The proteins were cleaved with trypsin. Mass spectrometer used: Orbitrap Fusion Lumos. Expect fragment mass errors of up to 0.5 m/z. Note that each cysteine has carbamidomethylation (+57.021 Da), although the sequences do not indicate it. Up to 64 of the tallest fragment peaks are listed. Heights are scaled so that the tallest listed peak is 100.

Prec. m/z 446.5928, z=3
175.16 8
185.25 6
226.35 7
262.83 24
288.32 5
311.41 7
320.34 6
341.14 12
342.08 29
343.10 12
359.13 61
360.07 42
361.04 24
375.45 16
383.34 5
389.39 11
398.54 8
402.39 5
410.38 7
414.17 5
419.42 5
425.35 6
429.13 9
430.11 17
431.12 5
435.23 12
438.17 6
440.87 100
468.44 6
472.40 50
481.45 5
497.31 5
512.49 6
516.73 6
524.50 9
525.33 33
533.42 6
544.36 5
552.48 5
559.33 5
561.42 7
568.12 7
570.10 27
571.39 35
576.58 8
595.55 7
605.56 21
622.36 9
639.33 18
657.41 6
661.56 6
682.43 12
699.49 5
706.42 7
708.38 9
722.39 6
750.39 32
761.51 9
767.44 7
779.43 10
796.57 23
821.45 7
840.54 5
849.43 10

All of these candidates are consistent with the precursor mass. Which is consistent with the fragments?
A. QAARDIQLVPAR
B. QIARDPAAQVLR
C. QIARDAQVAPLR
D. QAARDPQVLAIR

D

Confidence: 99%
Interpreted peaks:
175.16 → y_1
288.32 → y_2
320.34 → b_6²⁺
359.13 → y_3
375.45 → b_7-H2O²⁺
440.87 → precursor-H2O³⁺
472.40 → y_4
570.10 → y_10²⁺
571.39 → y_5
605.56 → y_11²⁺
639.33 → b_6
682.43 → y_6-NH3
699.49 → y_6
767.44 → b_7
796.57 → y_7